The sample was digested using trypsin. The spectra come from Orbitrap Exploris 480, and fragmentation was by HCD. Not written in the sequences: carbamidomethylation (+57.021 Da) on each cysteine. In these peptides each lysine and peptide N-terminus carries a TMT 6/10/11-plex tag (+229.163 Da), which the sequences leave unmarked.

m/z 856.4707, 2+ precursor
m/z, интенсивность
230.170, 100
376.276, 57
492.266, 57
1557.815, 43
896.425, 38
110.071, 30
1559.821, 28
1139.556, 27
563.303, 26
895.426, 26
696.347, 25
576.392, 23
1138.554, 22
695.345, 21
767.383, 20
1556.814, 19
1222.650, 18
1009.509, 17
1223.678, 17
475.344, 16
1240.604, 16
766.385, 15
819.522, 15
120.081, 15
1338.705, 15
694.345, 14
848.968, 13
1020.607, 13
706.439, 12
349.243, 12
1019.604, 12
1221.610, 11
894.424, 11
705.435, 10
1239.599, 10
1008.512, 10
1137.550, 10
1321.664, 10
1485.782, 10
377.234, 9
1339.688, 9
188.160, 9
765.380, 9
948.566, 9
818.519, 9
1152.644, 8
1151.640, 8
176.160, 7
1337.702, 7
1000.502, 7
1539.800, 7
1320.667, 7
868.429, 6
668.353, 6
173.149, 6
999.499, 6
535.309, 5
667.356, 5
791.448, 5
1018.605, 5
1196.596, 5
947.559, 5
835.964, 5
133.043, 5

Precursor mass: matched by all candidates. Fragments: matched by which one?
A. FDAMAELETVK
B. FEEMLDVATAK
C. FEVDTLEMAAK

(A)

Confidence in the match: high
Peak annotations: 376.28 (y_1+); 475.34 (y_2+); 576.39 (y_3+); 705.44 (y_4+); 818.52 (y_5+); 947.56 (y_6+); 1018.61 (y_7+); 668.35 (y_10++); 492.27 (b_2+); 563.30 (b_3+); 694.35 (b_4+); 765.38 (b_5+); 894.42 (b_6+); 349.24 (a_1+); 535.31 (a_3+); 120.08 (imm. F); 230.17 (tag ion)